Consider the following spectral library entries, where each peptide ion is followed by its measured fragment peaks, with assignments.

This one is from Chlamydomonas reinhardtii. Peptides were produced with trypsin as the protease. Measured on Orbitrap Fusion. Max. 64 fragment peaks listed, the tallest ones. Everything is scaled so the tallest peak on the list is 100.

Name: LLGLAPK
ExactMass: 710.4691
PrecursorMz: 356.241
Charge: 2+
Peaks
mz: 244.165; height: 100; assignment: y2
mz: 199.180; height: 52; assignment: a2
mz: 598.392; height: 32; assignment: y6
mz: 286.008; height: 30
mz: 485.307; height: 23; assignment: y5
mz: 242.150; height: 20; assignment: internal-GLA
mz: 226.155; height: 20; assignment: y2-H2O
mz: 468.281; height: 19; assignment: y5-NH3
mz: 285.009; height: 17
mz: 129.102; height: 16; assignment: y1-H2O
mz: 214.155; height: 14
mz: 147.113; height: 13; assignment: y1
mz: 467.297; height: 10
mz: 227.175; height: 9; assignment: b2
mz: 249.184; height: 9
mz: 196.144; height: 7
mz: 150.778; height: 6
mz: 224.139; height: 6
mz: 120.081; height: 6
mz: 225.123; height: 6
mz: 130.086; height: 6; assignment: y1-NH3
mz: 150.772; height: 6
mz: 615.767; height: 6
mz: 479.166; height: 5
mz: 663.893; height: 5
mz: 693.023; height: 5
mz: 150.791; height: 5
mz: 277.494; height: 5
mz: 338.149; height: 5
mz: 571.934; height: 5
mz: 484.225; height: 5
mz: 358.677; height: 5
mz: 374.865; height: 5
mz: 150.766; height: 5
mz: 716.051; height: 5
mz: 305.606; height: 5
mz: 432.082; height: 5
mz: 667.304; height: 5
mz: 519.277; height: 5
mz: 687.542; height: 4
mz: 194.038; height: 4
mz: 225.606; height: 4
mz: 245.487; height: 4
mz: 144.357; height: 4
mz: 287.317; height: 4
mz: 201.096; height: 4
mz: 207.164; height: 4
mz: 227.226; height: 4
mz: 668.299; height: 4
mz: 539.388; height: 4
mz: 602.755; height: 4
mz: 235.462; height: 4
mz: 526.440; height: 4
mz: 212.818; height: 4
mz: 326.754; height: 4
mz: 239.599; height: 4
mz: 565.817; height: 4
mz: 204.057; height: 4
mz: 353.153; height: 4
mz: 383.274; height: 4
mz: 231.958; height: 4
mz: 284.334; height: 4
mz: 400.244; height: 4
mz: 386.578; height: 4
Match confidence: very likely, 85%
Other possibilities: LLAGLPK - long shot, 10%

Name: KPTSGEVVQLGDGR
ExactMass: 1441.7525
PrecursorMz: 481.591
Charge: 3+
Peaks
mz: 232.139; height: 100; assignment: y2
mz: 699.366; height: 92; assignment: b7
mz: 404.188; height: 66; assignment: y4
mz: 517.272; height: 63; assignment: y5
mz: 110.072; height: 53
mz: 175.119; height: 47; assignment: y1
mz: 129.102; height: 44
mz: 120.081; height: 30
mz: 101.071; height: 29; assignment: imm(Q)
mz: 270.119; height: 27
mz: 628.301; height: 26; assignment: y6-NH3
mz: 102.055; height: 25; assignment: imm(E)
mz: 173.128; height: 24
mz: 253.093; height: 24
mz: 233.164; height: 23
mz: 185.165; height: 22
mz: 349.005; height: 22
mz: 619.298; height: 21
mz: 147.112; height: 21
mz: 304.160; height: 20
mz: 600.300; height: 19; assignment: b6
mz: 363.139; height: 19
mz: 645.332; height: 18; assignment: y6
mz: 620.337; height: 16
mz: 197.129; height: 16
mz: 978.755; height: 16
mz: 123.080; height: 15
mz: 136.075; height: 15
mz: 119.081; height: 15
Match confidence: near certain, 99%